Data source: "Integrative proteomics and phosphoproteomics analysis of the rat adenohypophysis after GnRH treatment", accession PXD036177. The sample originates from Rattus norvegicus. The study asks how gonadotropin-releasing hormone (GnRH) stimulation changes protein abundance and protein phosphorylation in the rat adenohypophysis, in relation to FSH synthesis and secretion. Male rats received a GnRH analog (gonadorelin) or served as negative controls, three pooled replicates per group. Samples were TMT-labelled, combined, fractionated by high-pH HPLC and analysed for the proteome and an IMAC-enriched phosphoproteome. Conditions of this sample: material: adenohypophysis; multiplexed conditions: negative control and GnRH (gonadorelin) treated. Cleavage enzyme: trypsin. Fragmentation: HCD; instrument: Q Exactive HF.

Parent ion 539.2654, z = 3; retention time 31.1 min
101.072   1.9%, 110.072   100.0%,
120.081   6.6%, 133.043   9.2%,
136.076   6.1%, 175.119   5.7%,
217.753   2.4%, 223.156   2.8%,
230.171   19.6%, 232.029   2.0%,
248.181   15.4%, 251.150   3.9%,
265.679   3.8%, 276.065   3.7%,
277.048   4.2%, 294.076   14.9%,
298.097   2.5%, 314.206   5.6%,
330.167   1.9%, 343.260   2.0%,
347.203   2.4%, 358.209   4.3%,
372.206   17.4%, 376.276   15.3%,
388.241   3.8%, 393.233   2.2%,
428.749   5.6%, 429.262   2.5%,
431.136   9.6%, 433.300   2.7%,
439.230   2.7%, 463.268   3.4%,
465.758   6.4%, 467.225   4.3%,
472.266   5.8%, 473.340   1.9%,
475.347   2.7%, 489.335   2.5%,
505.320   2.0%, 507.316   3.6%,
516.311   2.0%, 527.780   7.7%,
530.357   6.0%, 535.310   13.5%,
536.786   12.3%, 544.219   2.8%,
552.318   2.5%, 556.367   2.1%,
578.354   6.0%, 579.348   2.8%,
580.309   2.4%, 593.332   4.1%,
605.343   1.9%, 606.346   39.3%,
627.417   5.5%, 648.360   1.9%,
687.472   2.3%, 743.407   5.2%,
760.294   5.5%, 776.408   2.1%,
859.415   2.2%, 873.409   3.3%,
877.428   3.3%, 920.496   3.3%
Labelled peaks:
y2: 294.076
y3: 431.136
y4: 544.219
y6: 760.294
b2: 388.241
b3: 535.310
b4: 606.346
b5: 743.407
b5^2: 372.206
b6^2: 428.749
b7^2: 472.266
b8^2: 536.786
b9^2: 593.332
y2-18: 276.065
b8-18^2: 527.780
a3: 507.316
a4: 578.354
internal-HL-28: 223.156
internal-HL: 251.150
internal-HC(cam): 298.097
internal-LSE: 330.167
internal-HLSE: 467.225
imm(H): 110.072
imm(F): 120.081
imm(C(cam)): 133.043
cleaved tag: 230.171
Candidate: (tmt)-GTFAHLSELHC(cam)D
Match confidence: 0.99
PTMs: a TMT 6/10/11-plex tag on the N-terminus and carbamidomethylation on C11 | Molecular formula: C67[13C]4H107N18[15N]O22S | Precursor error: +5.0 ppm | Intensity explained: 68% | Backbone bonds with an ion: 9 of 11 | Neutral mass: 1614.774 Da | Stretches of unproven order: G1-T2, C11-D12